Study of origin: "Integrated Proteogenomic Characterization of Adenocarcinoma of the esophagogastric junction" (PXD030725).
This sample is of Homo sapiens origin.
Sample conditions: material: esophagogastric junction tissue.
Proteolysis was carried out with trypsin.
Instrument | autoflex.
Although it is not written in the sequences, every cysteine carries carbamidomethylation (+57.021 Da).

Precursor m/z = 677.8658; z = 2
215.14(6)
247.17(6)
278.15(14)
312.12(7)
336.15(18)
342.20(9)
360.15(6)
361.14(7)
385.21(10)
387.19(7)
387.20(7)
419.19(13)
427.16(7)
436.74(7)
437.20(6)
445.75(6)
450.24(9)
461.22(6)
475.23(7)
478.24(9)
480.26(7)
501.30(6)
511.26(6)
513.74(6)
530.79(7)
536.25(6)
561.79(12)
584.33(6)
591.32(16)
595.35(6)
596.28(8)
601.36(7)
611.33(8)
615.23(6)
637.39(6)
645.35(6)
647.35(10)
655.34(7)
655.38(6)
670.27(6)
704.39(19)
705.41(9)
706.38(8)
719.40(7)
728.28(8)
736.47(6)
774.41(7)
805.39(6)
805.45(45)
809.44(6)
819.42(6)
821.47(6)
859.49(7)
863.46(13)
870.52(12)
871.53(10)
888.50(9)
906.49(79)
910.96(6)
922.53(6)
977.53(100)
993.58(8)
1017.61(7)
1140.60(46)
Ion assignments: {"706.38": "y6", "805.45": "b7"}
Candidates: {"QVHQGVRGFVLD": "less likely", "KTYGSINLRM[Oxidation]R": "less likely"}